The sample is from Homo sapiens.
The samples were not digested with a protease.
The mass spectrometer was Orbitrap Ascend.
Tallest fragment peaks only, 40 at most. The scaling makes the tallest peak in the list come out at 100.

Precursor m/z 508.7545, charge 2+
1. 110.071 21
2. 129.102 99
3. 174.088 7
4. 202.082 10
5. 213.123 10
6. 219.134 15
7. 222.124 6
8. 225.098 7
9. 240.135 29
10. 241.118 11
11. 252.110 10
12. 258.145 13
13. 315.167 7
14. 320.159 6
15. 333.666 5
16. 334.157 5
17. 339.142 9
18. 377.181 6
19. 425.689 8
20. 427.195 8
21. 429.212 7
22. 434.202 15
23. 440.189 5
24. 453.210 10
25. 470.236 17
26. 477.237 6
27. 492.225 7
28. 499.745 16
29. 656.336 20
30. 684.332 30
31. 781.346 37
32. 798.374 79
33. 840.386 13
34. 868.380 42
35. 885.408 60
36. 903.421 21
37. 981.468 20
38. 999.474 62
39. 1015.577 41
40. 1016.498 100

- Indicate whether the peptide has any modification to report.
  No modification to report.

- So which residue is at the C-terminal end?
  Leucine or isoleucine (L/I)

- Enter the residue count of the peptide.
  Residue count: 9.

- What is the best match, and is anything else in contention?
  * KETTSHNSL: firm

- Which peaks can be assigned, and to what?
  imm H: 110.071
internal NS-CO: 174.088
internal NS: 202.082
y2: 219.134
internal SH: 225.098
b2-H2O: 240.135
b2-NH3: 241.118
internal HN: 252.110
b2: 258.145
y3-H2O: 315.167
b6-H2O++: 333.666
b6-NH3++: 334.157
internal SHN: 339.142
internal TTSH: 427.195
b8-H2O++: 434.202
internal TSHN: 440.189
y4-NH3: 453.210
y4: 470.236
precursor-H2O++: 499.745
a6: 656.336
b6: 684.332
b7-NH3: 781.346
b7: 798.374
b8-NH3: 868.380
b8: 885.408
precursor: 1016.498

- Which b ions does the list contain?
  b2, b6, b7 and b8.